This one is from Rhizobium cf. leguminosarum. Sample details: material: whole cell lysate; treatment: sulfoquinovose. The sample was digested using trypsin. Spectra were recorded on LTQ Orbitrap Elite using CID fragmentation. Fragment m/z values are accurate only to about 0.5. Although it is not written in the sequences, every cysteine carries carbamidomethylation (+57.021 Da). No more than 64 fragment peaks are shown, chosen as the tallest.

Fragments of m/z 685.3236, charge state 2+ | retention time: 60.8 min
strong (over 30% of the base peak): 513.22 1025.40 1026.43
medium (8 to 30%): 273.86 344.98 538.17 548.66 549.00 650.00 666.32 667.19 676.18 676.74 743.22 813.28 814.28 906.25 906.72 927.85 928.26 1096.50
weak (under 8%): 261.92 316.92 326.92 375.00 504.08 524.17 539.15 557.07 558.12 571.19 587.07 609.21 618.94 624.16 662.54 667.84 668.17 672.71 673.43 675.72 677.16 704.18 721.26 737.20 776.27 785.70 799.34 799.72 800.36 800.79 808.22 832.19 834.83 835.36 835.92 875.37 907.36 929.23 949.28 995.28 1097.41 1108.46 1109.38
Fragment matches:
  261.92 y2+
  273.86 b3+
  316.92 a4+
  326.92 b4-H2O+
  344.98 b4+
  375.00 y3+
  513.22 y9++
  538.17 y4+
  548.66 y10++
  557.07 b6+
  609.21 y5+
  666.32 y6+
  676.18 precursor-H2O++
  704.18 b7+
  743.22 b8-H2O+
  813.28 y7+
  832.19 b9+
  928.26 y8+
  929.23 y8+ isotope
  995.28 b10+
  1025.40 y9+
  1026.43 y9+ isotope
  1096.50 y10+
  1097.41 y10+ isotope
  1108.46 b11+
  1109.38 b11+ isotope
Peptide: TGDAPDFGAYISR
Probability: 99%
Mods: none; Calculated mass: 1368.6310 Da; Explained intensity: 62%; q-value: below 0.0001; Precursor neutral mass: 1368.633 Da